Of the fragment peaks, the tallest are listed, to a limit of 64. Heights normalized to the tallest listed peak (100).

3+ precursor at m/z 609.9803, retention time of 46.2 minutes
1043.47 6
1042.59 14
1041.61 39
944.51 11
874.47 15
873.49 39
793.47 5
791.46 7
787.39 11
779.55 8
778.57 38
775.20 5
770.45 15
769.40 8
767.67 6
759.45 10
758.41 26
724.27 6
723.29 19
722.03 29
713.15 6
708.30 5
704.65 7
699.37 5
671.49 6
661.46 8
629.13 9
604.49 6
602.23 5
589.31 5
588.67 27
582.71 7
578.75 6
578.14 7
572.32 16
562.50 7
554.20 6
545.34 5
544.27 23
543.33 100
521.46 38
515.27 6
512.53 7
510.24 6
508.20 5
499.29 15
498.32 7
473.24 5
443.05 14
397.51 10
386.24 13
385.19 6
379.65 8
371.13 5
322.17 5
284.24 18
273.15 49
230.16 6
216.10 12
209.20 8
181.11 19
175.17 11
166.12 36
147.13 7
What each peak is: 175.17 y1, 273.15 b2, 386.24 b3, 443.05 b8 2+, 521.46 y10 2+, 543.33 y5, 544.27 y5 13C, 554.20 b5-H2O, 572.32 b5, 629.13 y12 2+, 671.49 y6, 722.03 y14 2+, 758.41 y7, 759.45 y7 13C, 778.57 y15 2+, 787.39 b7, 873.49 y8, 874.47 y8 13C, 944.51 y9, 1041.61 y10, 1042.59 y10 13C
Candidate sequences:
  (+26)-VM(ox)LGETNPADSKPGTIR, 90%
Mods: an acetaldehyde adduct on the N-terminus and oxidation on M2
Mass error: -0.3 ppm
Intensity explained: 57%
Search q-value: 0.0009
Order taken from the database: V1-M2, G4-E5, T6-N7, P13-I16

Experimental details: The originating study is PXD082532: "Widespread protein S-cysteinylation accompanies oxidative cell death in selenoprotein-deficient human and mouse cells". The study's record names Homo sapiens and Mus musculus. Proteins were subjected to digestion with trypsin. The instrument was Orbitrap Fusion Lumos, and the fragmentation method was HCD. MS2 resolution: low (0.5 m/z tolerance).